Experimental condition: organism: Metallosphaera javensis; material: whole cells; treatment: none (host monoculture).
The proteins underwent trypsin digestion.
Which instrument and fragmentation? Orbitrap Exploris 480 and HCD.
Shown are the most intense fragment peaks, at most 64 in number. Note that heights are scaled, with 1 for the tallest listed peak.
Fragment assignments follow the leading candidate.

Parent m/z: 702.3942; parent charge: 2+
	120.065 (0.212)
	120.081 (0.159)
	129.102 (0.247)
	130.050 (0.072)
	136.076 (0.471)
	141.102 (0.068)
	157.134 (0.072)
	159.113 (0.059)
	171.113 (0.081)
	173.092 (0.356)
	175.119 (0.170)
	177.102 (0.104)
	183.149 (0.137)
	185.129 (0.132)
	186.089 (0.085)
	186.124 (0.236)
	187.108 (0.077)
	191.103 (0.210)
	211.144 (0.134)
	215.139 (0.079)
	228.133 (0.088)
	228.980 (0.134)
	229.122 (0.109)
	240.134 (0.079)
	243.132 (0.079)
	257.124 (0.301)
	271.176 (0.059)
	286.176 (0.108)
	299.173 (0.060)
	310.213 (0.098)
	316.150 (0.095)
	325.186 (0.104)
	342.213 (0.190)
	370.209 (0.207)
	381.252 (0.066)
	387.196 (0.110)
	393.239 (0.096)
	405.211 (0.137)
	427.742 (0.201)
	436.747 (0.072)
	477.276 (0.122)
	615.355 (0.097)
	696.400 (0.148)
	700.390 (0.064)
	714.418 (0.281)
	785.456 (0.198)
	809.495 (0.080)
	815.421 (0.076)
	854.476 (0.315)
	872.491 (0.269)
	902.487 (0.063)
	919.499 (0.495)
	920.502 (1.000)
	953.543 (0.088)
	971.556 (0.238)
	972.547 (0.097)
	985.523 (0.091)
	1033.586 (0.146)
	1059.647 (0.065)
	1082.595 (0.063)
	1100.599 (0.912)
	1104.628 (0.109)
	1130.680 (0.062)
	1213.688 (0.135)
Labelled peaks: y1 = 120.07, immonium F = 120.08, internal LA-28 = 157.13, internal SV-28 = 159.11, internal VA = 171.11, y2-18 = 173.09, internal PL-28 = 183.15, internal LA = 185.13, internal SV = 187.11, y2 = 191.10, internal PL = 211.14, internal EL-28 = 215.14, internal EL = 243.13, y3-18 = 286.18, internal PLV = 310.21, internal SVE = 316.15, internal PLVA = 381.25, b3 = 405.21, b8-18^2 = 427.74, b8^2 = 436.75, b9-18^2 = 477.28, b5 = 615.36, b6 = 714.42, b7 = 785.46, b8-18 = 854.48, b8 = 872.49, b9-18 = 953.54, b9 = 971.56, b10-18 = 1082.60, b10 = 1100.60, b11 = 1213.69
Best match: KFEPLVASVELAT - 0.99
Elemental formula: C65H106N14O20; Error: +2.2 ppm; Share of listed intensity explained: 49%; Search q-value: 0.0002; Precursor neutral mass: 1402.774 Da; Stretches of unproven order: K1-E3, P4-L5